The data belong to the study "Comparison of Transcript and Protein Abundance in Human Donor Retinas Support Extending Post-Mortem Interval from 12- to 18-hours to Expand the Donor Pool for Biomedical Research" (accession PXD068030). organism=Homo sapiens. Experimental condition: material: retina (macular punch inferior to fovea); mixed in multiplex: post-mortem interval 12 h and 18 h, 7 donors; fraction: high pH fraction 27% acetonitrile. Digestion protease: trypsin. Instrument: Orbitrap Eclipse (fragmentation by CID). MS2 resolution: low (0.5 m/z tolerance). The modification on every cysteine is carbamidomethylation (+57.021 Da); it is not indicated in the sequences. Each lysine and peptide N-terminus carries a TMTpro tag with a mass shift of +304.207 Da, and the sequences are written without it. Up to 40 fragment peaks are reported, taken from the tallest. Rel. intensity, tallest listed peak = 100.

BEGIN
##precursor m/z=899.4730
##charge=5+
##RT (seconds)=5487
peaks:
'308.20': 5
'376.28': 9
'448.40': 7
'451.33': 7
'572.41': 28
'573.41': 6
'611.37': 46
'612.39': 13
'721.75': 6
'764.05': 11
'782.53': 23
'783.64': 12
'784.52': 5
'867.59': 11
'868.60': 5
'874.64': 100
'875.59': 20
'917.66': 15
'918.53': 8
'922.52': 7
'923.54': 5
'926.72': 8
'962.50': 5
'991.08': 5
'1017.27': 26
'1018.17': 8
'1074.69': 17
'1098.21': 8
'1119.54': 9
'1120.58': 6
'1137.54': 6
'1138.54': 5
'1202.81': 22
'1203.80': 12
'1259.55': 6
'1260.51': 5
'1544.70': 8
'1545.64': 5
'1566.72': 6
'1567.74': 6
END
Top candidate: APVPLLPPLPPPPPEPESSEDPTSPPEPQDLSSSVCK
Chance of being right: 0.90
Other contenders: none
Formula: C189[13C]14H320N42[15N]4O65S; Theoretical neutral mass: 4492.3220 Da; Mass error: +1.5 ppm; Intensity explained: 65%; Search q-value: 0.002; From protein: Methyl-CpG-binding protein 2 (MECP2, P51608); Precursor neutral mass: 4492.329 Da; Order taken from the database: P2-V3, P4-L5, P7-L9, P10-E20, P22-S24, P25-V35
Interpreted peaks:
* 451.33 = y1
* 611.37 = y2
* 874.64 = y13²⁺
* 1017.27 = y16²⁺
* 1074.69 = y17²⁺
* 376.28 = b1
* 572.41 = b3
* 782.53 = b5
* 448.40 = b6²⁺
* 1202.81 = b9
* 867.59 = a6
* 573.41 = b3 13C
* 612.39 = y2 13C
* 783.64 = b5 13C
* 1203.80 = b9 13C